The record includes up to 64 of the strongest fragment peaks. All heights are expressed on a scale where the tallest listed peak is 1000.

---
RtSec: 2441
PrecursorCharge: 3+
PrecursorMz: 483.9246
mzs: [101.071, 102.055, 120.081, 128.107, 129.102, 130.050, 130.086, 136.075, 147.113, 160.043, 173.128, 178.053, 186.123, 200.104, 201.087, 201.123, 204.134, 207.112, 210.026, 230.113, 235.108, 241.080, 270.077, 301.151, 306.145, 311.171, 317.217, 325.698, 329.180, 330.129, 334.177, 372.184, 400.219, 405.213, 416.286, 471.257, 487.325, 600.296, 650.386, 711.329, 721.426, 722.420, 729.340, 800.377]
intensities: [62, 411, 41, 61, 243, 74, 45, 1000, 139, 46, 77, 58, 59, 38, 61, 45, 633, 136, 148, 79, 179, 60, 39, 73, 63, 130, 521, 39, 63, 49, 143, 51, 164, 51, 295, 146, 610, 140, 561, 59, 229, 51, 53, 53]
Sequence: VTQAAEEAYAVIGK
Estimated confidence: 0.99
Mods: none
Elemental formula: C64H104N16O22
Theoretical neutral mass: 1448.7511 Da
Precursor mass error: +0.6 ppm
Matched intensity: 92%
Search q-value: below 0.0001
Protein match: DNA polymerase I (polA, A0A9R0P256)
Residues: 547-560
Precursor neutral mass: 1448.752 Da
Peak assignments: 101.071 is imm. Q; 102.055 is imm. E; 129.102 is y1-H2O+; 130.086 is y1-NH3+; 136.075 is imm. Y; 147.113 is y1+; 173.128 is a2+; 186.123 is y2-H2O+; 200.104 is QA internal; 201.087 is AE internal; 201.123 is b2+; 204.134 is y2+; 207.112 is AY-CO internal; 230.113 is TQ internal; 235.108 is AY internal; 301.151 is TQA internal; 306.145 is AYA internal; 311.171 is b3-H2O+; 317.217 is y3+; 325.698 is y6++; 329.180 is b3+; 330.129 is AEE internal; 334.177 is YAV internal; 372.184 is TQAA internal; 400.219 is b4+; 405.213 is AYAV internal; 416.286 is y4+; 471.257 is b5+; 487.325 is y5+; 600.296 is b6+; 650.386 is y6+; 711.329 is b7-H2O+; 721.426 is y7+; 729.340 is b7+; 800.377 is b8+

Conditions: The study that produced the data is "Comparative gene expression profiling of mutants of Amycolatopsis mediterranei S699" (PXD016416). The material is from Amycolatopsis mediterranei S699. Conditions of this sample: material: cells. Enzymatic digestion was performed using trypsin. Instrument | Q Exactive.